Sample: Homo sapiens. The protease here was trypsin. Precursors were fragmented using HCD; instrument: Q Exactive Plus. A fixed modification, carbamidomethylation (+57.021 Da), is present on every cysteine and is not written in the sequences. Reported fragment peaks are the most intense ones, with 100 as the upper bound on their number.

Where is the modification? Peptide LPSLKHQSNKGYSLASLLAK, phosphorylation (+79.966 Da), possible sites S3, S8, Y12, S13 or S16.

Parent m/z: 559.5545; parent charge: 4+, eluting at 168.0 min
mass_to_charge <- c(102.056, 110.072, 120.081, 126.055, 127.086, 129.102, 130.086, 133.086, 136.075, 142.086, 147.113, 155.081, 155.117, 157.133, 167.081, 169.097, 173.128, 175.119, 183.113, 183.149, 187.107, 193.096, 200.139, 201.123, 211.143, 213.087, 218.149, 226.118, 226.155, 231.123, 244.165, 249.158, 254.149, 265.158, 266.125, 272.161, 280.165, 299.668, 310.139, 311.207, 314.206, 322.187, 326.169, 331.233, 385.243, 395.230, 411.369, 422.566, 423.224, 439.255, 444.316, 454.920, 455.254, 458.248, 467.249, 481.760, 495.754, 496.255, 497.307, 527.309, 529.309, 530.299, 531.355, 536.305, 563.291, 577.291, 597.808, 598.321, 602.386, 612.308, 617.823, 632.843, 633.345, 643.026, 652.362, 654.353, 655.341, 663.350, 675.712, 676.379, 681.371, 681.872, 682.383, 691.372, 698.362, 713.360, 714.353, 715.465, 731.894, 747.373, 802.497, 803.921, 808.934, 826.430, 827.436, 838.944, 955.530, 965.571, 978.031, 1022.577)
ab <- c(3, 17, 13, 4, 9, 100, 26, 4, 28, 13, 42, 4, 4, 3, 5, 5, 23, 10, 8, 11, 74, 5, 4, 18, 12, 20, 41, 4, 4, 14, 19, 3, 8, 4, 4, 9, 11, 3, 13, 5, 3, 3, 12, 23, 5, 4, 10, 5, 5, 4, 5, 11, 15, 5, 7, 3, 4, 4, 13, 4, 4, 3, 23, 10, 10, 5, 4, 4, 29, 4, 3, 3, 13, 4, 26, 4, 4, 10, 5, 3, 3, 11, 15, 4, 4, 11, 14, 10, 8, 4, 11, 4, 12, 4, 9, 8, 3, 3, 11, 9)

The assignment to S3 agrees with y13++ at 676.379 and y15++ at 808.934, while the assignment to S8 does not. The site that agrees with y15++ at 808.934, y9+ at 965.571 and y10+ at 1022.577 is S3 and not Y12. It is S3, and not S13, that fits y8+ at 802.497, y15++ at 808.934 and y10+ at 1022.577. Modified at S3: LPS(+79.97)LKHQSNKGYSLASLLAK.

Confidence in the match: highly likely
Could also be: LPSLKHQS(+79.97)NKGYSLASLLAK [less likely]
Interpreted peaks (best match):
110.072,imm H
129.102,y1-H2O+
130.086,y1-NH3+
136.075,imm Y
147.113,y1+
183.149,a2+
200.139,y2-H2O+
201.123,y2-NH3+
211.143,b2+
218.149,y2+
254.149,int SLA-H2O
272.161,int SLA
280.165,b3-H3PO4+
314.206,y3-NH3+
331.233,y3+
385.243,int LASL
444.316,y4+
531.355,y5+
602.386,y6+
676.379,y13++
715.465,y7+
731.894,y14-NH3++
802.497,y8+
808.934,y15++
965.571,y9+
1022.577,y10+